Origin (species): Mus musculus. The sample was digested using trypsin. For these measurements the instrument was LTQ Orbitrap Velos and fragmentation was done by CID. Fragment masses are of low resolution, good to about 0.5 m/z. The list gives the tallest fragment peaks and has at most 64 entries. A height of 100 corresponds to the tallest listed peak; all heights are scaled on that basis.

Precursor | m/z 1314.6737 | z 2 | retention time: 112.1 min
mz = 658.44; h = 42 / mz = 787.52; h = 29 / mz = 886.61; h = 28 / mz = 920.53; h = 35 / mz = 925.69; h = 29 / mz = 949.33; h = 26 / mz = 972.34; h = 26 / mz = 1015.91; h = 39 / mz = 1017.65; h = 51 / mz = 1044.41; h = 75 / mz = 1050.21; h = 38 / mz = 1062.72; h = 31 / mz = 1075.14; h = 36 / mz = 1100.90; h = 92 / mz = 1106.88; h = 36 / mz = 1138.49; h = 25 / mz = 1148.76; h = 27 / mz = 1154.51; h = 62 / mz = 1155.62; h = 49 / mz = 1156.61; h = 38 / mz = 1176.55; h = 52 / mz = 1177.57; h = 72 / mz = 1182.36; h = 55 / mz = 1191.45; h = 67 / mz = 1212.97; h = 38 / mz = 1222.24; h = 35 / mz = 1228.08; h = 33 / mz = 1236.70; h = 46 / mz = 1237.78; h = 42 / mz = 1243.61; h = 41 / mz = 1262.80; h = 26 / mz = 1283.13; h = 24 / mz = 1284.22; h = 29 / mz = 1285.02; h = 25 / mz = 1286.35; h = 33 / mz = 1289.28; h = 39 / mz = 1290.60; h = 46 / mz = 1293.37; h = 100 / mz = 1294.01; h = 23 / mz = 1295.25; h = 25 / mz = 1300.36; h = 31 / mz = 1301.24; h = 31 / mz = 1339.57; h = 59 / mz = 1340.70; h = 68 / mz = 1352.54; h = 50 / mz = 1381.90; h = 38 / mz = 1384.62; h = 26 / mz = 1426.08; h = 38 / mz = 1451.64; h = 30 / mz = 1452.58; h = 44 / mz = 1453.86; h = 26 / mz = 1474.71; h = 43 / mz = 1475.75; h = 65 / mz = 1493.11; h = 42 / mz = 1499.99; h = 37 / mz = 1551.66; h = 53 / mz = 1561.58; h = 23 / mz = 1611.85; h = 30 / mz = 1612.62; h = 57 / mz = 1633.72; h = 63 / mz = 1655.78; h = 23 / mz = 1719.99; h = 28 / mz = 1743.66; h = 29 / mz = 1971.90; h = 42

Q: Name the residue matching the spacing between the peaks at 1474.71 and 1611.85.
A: The residue mass of histidine (H) is 137.06, which matches the gap of 137.14.

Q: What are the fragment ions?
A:
- 787.52: y6
- 886.61: y7
- 1017.65: y8
- 1154.51: y9
- 1339.57: y11
- 1452.58: y12
- 1743.66: y15
- 972.34: b7
- 1176.55: b9
- 1474.71: b12
- 1611.85: b13
- 1050.21: b17^2+
- 1148.76: a9
- 658.44: y5 or b3
- 1155.62: y9 13C

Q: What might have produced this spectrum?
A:
  [+229.1629]-C[+125.0477]TVIGGSGFLGQHMVEQLLER - 0.90

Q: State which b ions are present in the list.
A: b7, b9, b12, b13 and b17.